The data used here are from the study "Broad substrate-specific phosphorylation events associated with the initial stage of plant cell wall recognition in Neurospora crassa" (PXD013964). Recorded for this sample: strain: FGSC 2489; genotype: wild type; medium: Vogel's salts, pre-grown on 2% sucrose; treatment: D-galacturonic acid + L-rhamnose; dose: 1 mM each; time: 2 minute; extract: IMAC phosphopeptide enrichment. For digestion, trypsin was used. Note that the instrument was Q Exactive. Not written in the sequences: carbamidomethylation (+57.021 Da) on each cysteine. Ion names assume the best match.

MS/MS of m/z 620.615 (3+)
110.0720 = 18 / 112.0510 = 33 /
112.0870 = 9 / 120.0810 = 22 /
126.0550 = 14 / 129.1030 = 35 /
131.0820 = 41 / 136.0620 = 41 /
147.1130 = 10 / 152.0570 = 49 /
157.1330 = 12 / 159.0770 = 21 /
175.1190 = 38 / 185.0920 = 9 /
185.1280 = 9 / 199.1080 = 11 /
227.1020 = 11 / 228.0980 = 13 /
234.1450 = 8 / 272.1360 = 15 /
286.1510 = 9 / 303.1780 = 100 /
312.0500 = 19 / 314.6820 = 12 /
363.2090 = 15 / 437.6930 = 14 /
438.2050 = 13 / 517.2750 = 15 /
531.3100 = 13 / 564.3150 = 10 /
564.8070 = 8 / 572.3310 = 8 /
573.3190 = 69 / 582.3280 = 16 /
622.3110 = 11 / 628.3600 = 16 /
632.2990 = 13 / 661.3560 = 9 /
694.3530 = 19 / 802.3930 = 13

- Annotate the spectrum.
  y1 +R 175.1190, y2 +Q 303.1780, y4 +VD 517.2750, y5 +D 632.2990, y12^2 694.3530, b2 +SA 159.0770, y2-NH3 286.1510, b3-H3PO4 228.0980, b8-H3PO4 802.3930, a2 131.0820, Imm-R-NH3 112.0870, Imm-F 120.0810

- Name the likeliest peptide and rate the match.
  SAS(ph)FSSRPTNIDVDQR (0.85); alternatively SASFSSRPT(ph)NIDVDQR (0.10); alternatively S(ph)ASFSSRPTNIDVDQR (0.05)
The site of the modification is ambiguous.

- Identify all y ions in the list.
  y1, y2, y4, y5 and y12.

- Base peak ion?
  Peak at m/z 303.1780, assigned y2: the last 2 residues (QR), charge 1+.

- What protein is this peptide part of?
  MYND-type zinc finger protein samB (NCU01252, Q1K6K2), residues 157 to 172.